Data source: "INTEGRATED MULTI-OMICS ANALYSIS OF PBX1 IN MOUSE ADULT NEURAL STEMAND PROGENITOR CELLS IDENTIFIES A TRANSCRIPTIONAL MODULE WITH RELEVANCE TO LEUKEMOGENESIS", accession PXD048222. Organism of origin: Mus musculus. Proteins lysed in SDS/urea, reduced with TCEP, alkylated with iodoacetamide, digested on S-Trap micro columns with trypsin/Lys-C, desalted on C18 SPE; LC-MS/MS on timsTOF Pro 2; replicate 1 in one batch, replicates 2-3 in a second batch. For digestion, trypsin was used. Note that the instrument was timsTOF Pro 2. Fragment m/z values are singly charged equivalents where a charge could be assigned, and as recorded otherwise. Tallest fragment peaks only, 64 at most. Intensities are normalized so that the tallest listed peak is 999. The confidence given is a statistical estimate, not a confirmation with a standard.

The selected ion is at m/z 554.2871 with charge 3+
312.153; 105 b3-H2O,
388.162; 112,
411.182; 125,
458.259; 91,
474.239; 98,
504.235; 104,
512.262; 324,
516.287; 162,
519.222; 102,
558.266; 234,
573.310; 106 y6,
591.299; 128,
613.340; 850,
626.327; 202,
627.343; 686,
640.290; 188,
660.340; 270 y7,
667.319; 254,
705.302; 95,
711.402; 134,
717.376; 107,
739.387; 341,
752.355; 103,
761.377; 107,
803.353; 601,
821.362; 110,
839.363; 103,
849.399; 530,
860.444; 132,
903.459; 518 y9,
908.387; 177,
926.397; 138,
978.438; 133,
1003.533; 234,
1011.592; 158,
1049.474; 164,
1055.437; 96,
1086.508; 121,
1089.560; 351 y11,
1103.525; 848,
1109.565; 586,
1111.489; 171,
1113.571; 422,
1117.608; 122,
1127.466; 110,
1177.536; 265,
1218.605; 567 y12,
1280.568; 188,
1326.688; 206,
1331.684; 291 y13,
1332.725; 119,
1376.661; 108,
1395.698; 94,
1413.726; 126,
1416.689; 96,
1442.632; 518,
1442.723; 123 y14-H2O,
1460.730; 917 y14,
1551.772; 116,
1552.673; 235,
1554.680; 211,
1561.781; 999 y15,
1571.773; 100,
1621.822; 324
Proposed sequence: VTELESVDKSAGQAAR
Estimated confidence: 0.98
Close rivals: none close
Mods: none; Elemental formula: C68H117N21O27; Calculated mass: 1659.8428 Da; Precursor error: -2.0 ppm; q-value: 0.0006; Protein match: TNF receptor-associated factor 3 (Traf3, Q60803); Species: Mus musculus; Observed mass: 1659.839 Da